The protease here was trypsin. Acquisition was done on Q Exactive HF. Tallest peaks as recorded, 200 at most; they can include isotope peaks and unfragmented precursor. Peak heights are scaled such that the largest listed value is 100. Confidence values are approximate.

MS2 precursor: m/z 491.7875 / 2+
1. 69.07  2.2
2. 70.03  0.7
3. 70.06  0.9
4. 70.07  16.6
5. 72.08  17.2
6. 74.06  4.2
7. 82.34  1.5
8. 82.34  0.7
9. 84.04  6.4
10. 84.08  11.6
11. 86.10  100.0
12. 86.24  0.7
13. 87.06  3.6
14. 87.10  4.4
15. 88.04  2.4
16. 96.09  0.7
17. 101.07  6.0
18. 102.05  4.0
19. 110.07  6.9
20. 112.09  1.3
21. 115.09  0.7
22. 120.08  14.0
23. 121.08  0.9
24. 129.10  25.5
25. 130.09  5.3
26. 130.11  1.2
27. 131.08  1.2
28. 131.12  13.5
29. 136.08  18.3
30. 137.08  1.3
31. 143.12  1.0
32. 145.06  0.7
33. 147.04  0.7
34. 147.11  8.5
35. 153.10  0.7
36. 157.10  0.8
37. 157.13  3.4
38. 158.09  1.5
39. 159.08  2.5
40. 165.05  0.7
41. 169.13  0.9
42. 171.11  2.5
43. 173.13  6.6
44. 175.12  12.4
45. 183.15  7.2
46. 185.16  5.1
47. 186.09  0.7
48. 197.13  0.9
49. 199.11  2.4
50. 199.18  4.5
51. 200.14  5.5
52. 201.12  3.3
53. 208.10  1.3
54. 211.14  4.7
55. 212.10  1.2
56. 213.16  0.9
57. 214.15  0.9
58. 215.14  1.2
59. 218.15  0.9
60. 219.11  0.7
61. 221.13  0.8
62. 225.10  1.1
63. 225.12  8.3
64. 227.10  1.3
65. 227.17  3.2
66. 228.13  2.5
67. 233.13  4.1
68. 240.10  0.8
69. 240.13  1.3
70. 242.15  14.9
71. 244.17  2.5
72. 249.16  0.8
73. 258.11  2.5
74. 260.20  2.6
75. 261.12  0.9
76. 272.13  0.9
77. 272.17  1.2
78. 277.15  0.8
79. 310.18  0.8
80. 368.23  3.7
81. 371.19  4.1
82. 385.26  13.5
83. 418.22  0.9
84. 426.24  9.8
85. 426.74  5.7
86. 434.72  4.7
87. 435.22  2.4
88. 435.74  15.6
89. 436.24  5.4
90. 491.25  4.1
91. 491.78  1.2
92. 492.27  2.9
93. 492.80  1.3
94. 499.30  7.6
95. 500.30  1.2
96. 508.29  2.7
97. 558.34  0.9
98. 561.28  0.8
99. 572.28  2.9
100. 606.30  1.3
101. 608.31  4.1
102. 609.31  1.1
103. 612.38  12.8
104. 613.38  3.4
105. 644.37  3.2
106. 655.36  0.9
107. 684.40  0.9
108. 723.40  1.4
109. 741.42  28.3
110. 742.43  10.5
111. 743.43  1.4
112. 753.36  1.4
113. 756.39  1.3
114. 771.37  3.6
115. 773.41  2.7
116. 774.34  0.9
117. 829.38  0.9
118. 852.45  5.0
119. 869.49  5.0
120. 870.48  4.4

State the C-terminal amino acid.
Arginine (R).

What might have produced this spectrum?
IQELNPLR (prob. 99%)

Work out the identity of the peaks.
| m/z | ion |
|---|---|
| 86.10 | Imm-L/I |
| 741.42 | y6 |
| 70.07 | Imm-P |
| 242.15 | b2 |
| 385.26 | y3 |
| 612.38 | y5 |
| 175.12 | y1 |
| 742.43 | y6 iso1 |
| 426.24 | y7-H2O^2+ |
| 225.12 | b2-NH3 |
| 499.30 | y4 |
| 183.15 | int(PL-CO) |
| 84.04 | Imm-E-H2O |
| 101.07 | Imm-Q |
| 426.74 | y7-H2O^2+ iso1 |
| 200.14 | int(LN-CO) |
| 869.49 | y7 |
| 852.45 | y7-NH3 |
| 211.14 | int(PL) |
| 87.10 | Imm-L/I iso1 |
| 371.19 | b3 |
| 102.05 | Imm-E |
| 368.23 | y3-NH3 |
| 87.06 | Imm-N |
| 613.38 | y5 iso1 |
| 228.13 | int(LN) |
| 258.11 | int(QE) |
| 158.09 | y1-NH3 |
| 743.43 | y6 iso2 |
| 112.09 | Imm-R-NH3 |
| 500.30 | y4 iso1 |
| 212.10 | int(NP) |
| 214.15 | a2 |
| 240.10 | int(QE-H2O) |